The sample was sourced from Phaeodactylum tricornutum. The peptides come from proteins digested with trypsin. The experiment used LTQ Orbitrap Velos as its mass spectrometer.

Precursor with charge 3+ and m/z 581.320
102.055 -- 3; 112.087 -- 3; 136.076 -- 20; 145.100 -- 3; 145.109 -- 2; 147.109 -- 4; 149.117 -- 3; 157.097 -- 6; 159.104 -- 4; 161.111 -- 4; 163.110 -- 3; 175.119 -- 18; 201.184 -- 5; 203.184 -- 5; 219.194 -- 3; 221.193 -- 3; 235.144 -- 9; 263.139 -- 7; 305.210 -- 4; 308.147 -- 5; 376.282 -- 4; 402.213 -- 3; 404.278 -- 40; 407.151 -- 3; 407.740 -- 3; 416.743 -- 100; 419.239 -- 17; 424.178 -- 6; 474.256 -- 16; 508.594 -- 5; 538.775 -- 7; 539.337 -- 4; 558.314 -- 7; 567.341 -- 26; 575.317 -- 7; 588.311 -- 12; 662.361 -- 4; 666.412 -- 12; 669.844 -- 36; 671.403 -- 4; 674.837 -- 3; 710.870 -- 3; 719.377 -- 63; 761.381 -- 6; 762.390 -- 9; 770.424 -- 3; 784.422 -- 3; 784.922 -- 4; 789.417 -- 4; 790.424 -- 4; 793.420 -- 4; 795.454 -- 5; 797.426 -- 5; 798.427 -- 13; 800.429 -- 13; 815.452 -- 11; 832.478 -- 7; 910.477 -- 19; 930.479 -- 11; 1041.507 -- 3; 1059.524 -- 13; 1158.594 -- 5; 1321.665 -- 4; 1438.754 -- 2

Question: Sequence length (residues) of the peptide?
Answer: Residues: 12.

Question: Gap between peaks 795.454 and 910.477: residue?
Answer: The observed gap, 115.023, agrees with the residue mass of aspartate (D), 115.027.

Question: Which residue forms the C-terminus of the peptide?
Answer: Arginine, i.e. R.

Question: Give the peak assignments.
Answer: 102.055 = imm. E; 112.087 = imm. R-17; 136.076 = imm. Y; 175.119 = y1; 235.144 = int YV-28; 263.139 = int YV; 305.210 = intact tag; 376.282 = a1; 402.213 = y3-17; 404.278 = b1; 407.740 = y7-18^2+; 416.743 = y7^2+; 419.239 = y3; 474.256 = y8^2+; 538.775 = y9^2+; 558.314 = y4-17; 567.341 = b2; 575.317 = precursor-18^3+; 588.311 = y10^2+; 662.361 = b9^2+; 666.412 = b3; 669.844 = y11^2+; 671.403 = y5-17; 784.422 = b11^2+; 784.922 = b11^2+ iso1; 795.454 = b4; 815.452 = y7-17; 832.478 = y7; 910.477 = b5; 930.479 = y8-17; 1059.524 = y9-17; 1158.594 = y10-17; 1321.665 = y11-17

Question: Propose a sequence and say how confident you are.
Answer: [iTRAQ8plex]-VYVEDGSLRPFR
Confidence in the match: 0.99
Other candidates: none found

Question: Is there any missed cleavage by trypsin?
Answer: None were missed.

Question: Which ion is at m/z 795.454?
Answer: Identity of m/z 795.454: b4 - the first 4 residues (VYVE), charge 1+.